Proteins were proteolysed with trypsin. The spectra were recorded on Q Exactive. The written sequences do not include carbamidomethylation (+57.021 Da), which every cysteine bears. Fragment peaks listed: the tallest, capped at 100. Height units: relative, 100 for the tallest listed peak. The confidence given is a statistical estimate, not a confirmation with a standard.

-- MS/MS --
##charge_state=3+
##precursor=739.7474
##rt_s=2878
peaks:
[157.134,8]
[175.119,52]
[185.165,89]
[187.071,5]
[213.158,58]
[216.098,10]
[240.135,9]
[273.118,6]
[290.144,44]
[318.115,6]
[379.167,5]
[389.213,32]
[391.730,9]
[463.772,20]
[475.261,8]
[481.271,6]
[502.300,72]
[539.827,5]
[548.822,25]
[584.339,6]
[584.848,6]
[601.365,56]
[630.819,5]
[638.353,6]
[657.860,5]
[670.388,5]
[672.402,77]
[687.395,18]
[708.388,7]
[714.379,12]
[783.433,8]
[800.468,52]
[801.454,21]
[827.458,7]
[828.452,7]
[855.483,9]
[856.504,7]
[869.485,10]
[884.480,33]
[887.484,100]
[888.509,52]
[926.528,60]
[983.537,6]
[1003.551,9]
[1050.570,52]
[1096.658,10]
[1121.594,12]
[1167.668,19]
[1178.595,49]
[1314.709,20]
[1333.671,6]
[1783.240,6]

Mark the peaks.
* 175.12 = y1
* 290.14 = y2
* 389.21 = y3
* 502.30 = y4
* 601.37 = y5
* 672.40 = y6
* 800.47 = y7
* 887.48 = y8
* 1050.57 = y9
* 1121.59 = y10
* 1178.60 = y11
* 213.16 = b2
* 687.40 = b7
* 855.48 = b9
* 926.53 = b10
* 463.77 = b10++
* 1096.66 = b12
* 548.82 = b12++
* 1167.67 = b13
* 584.34 = b13++
* 273.12 = y2-NH3
* 783.43 = y7-NH3
* 391.73 = y7-H2O++
* 869.49 = y8-H2O
* 708.39 = y14-H2O++
* 670.39 = b7-NH3
* 539.83 = b12-H2O++
* 185.17 = a2
* 216.10 = internal-SQ
* 240.14 = internal-APA

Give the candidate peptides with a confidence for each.
VISTSKAPAAIGAYSQAVLVDR (very high)

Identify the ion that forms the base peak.
m/z 887.484 is labelled y8, which refers to the last 8 residues (SQAVLVDR), charge 1+.

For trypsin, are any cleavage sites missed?
1 in total, after K6.

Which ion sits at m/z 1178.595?
The signal at m/z 1178.595 is annotated y11: the last 11 residues (GAYSQAVLVDR), charge 1+.

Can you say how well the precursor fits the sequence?
We calculate m/z 739.7461, so the error is +1.8 ppm.